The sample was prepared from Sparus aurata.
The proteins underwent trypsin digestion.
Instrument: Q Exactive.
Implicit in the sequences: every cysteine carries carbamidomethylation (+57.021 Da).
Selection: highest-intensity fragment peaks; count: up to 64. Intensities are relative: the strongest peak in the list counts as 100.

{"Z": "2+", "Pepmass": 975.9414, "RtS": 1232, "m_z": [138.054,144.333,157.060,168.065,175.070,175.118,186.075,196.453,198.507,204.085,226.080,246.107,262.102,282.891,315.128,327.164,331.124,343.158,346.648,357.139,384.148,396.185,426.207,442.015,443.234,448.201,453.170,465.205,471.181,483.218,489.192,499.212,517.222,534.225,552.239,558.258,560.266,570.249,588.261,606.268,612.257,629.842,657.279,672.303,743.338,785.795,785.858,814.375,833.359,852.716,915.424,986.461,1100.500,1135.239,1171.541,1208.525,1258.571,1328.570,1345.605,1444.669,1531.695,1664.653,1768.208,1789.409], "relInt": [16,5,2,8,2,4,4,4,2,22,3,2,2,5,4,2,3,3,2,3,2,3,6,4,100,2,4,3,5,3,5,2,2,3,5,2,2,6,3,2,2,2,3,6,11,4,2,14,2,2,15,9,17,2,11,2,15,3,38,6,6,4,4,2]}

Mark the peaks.
y1+ +R at 175.12, y4+ +PGN at 443.23, y5+ +D at 558.26, y6+ +N at 672.30, y7+ +A at 743.34, y8+ +A at 814.38, y9+ +T at 915.42, y10+ +A at 986.46, y11+ +N at 1100.50, y12+ +A at 1171.54, y13+ +S at 1258.57, y14+ +S at 1345.61, y15+ +V at 1444.67, y16+ +S at 1531.70, b3+ +ASS at 246.11, b7+ at 606.27, b14+ at 1208.53, y4-NH3+ at 426.21, y14-NH3+ at 1328.57, b4-H2O+ at 315.13, b6-H2O+ at 489.19, b7-H2O+ at 588.26, b10-H2O+ at 833.36, internal SS-H2O at 157.06, internal SS at 175.07, internal SSS at 262.10, internal NDPG at 384.15

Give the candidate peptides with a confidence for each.
ASSSSSVSSANATAANDPGNR 99%